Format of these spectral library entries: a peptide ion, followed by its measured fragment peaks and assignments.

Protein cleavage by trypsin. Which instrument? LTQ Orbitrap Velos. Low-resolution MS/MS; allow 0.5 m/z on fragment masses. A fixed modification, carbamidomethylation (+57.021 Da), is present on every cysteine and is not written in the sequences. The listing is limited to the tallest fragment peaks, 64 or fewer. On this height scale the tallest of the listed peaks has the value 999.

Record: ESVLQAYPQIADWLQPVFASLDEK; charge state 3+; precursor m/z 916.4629
[503.4,154] (y9^2+)
[558.3,81]
[591.3,123] (y5)
[610.2,95] (b6-18)
[628.3,157] (b6)
[662.3,148] (y6)
[663.4,150]
[707.9,79] (y12-18^2+)
[715.4,95]
[749.4,93]
[751.5,221] (b13^2+)
[752.3,100]
[773.3,236] (b7-18)
[774.3,120]
[791.3,697] (b7)
[792.4,326] (b7 iso1)
[798.6,235]
[800.4,148]
[802.4,78]
[808.1,263] (b14^2+)
[809.2,213]
[810.3,157]
[817.3,106]
[824.5,80]
[855.3,122]
[858.1,88]
[860.2,77] (a8)
[871.7,87]
[872.5,127]
[888.3,89] (b8)
[897.6,119]
[898.4,169]
[899.4,157]
[900.5,108]
[952.4,394]
[953.4,208]
[969.7,87]
[970.6,112]
[979.2,790] (y17^2+)
[980.1,243]
[987.4,81] (y9-18)
[1005.4,999] (y9)
[1006.4,635] (y9 iso1)
[1007.5,157]
[1032.3,99]
[1033.2,80]
[1034.6,93] (b18-18^2+)
[1040.5,78]
[1044.4,87]
[1060.8,153] (y18^2+)
[1096.3,104] (y19^2+)
[1115.5,86] (y10-18)
[1116.4,123] (y10-17)
[1129.6,145] (b10)
[1130.6,117] (b10 iso1)
[1131.7,81]
[1133.4,493] (y10)
[1134.5,334] (y10 iso1)
[1135.5,107]
[1160.3,79] (y20^2+)
[1167.3,86]
[1181.1,79]
[1315.6,122] (b12)
[1743.8,92]
Certainty: almost certain

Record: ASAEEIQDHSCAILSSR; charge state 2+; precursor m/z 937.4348
[349.2,218] (y3)
[462.3,377] (y4)
[463.3,85] (y4 iso1)
[470.3,116] (b5-18)
[488.2,129] (b5)
[556.4,77]
[575.4,185] (y5)
[583.3,103] (b6-18)
[601.3,119] (b6)
[628.4,93] (y6-18 or y11-18^2+)
[637.6,91] (y11^2+)
[646.4,233] (y6)
[693.7,262]
[694.5,184]
[749.6,170]
[758.6,312] (y13^2+)
[806.4,453] (y7)
[807.5,154] (y7 iso1)
[823.1,126] (y14^2+)
[844.4,173] (b8)
[858.2,165]
[859.1,103]
[884.3,94]
[892.1,155]
[893.4,999] (y8)
[894.5,290] (y8 iso1)
[895.4,85]
[897.5,78]
[901.5,94]
[902.5,104]
[906.1,124]
[907.6,115]
[910.7,78]
[915.1,82]
[918.5,265]
[919.6,661]
[920.5,372]
[927.8,169]
[928.6,460] (parent-18^2+)
[953.4,147] (a9)
[981.4,283] (b9)
[982.4,111] (b9 iso1)
[1030.5,913] (y9)
[1031.5,491] (y9 iso1)
[1032.6,169]
[1068.4,192] (b10)
[1145.5,642] (y10)
[1146.6,407] (y10 iso1)
[1147.6,122]
[1228.5,86] (b11)
[1255.7,109]
[1256.6,173] (y11-17)
[1273.6,728] (y11)
[1274.6,375] (y11 iso1)
[1275.6,165]
[1299.5,130] (b12)
[1300.7,95] (b12 iso1)
[1386.7,138] (y12)
[1387.6,117] (y12 iso1)
[1388.7,80]
[1412.6,370] (b13)
[1413.6,247] (b13 iso1)
[1525.7,212] (b14)
[1526.7,150] (b14 iso1)
Certainty: almost certain

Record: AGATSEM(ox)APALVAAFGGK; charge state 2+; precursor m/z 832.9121
[408.2,126] (y4)
[416.3,62]
[479.2,126] (y5)
[499.2,50] (b6-18)
[550.3,360] (y6)
[551.3,113] (y6 iso1)
[576.4,93]
[600.3,56]
[628.3,59]
[646.3,99] (b7-18)
[649.4,141] (y7)
[650.4,57] (y7 iso1)
[664.3,70] (b7)
[671.3,68]
[673.4,50]
[674.4,69]
[682.5,66]
[683.5,52]
[699.3,89]
[717.3,270] (b8-18)
[718.3,130] (b8-18 iso1)
[733.5,131] (y15^2+)
[735.1,324] (b8)
[736.3,85] (b8 iso1)
[762.5,95] (y8)
[768.5,93]
[769.5,51]
[789.4,50]
[791.6,87]
[797.5,74] (y17^2+)
[800.1,83]
[801.1,194]
[802.0,90]
[803.2,70]
[805.7,54]
[806.4,75]
[813.5,79]
[814.8,452]
[815.5,346]
[816.3,219]
[822.7,81]
[823.7,158] (parent-18^2+)
[930.5,999] (y10)
[931.5,510] (y10 iso1)
[932.5,90]
[986.4,80]
[987.5,71]
[988.5,61]
[1001.5,361] (y11)
[1002.5,184] (y11 iso1)
[1016.5,79] (b11)
[1097.4,81]
[1115.5,169] (b12)
[1116.5,110] (b12 iso1)
[1148.5,298] (y12)
[1149.6,188] (y12 iso1)
[1186.6,54] (b13)
[1257.6,70] (b14)
[1277.7,140] (y13)
[1278.7,77] (y13 iso1)
[1364.7,103] (y14)
[1365.6,84] (y14 iso1)
[1404.7,70] (b15)
[1405.7,50] (b15 iso1)
Certainty: almost certain

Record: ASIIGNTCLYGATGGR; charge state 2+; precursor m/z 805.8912
[319.2,334]
[390.3,184] (y4)
[432.3,350]
[518.3,438] (y6)
[521.3,108]
[531.4,139]
[588.4,542]
[589.4,139]
[592.3,144]
[661.6,115]
[670.5,341] (y13^2+)
[681.4,260] (y7)
[682.5,101] (y7 iso1)
[689.4,812]
[690.4,305]
[692.6,112]
[721.3,249]
[727.0,147] (y14^2+)
[741.5,109]
[746.5,213]
[747.5,125]
[749.5,146]
[760.6,134]
[761.5,174]
[769.3,112]
[770.4,363] (y15^2+)
[774.2,280]
[775.2,173]
[776.2,122]
[777.5,104] (y8-17)
[778.6,112]
[779.6,124]
[782.7,141]
[783.7,147]
[786.7,192]
[787.6,999]
[788.6,703]
[789.6,225]
[794.5,197] (y8)
[795.8,290]
[796.6,489] (parent-18^2+)
[889.6,333]
[890.6,145]
[903.3,635]
[904.4,278]
[921.3,140]
[954.5,219] (y9)
[955.5,121] (y9 iso1)
[1018.6,176]
[1019.6,111]
[1022.5,283]
[1023.5,134]
[1055.5,151] (y10)
[1075.6,121] (b10-18)
[1076.6,125] (b10-17)
[1169.6,130] (y11)
[1178.6,329]
[1179.5,182]
[1204.6,151] (b12-17)
[1209.5,156] (y12-17)
[1226.6,403] (y12)
[1227.6,172] (y12 iso1)
[1291.7,292]
[1292.7,254]
Certainty: highly likely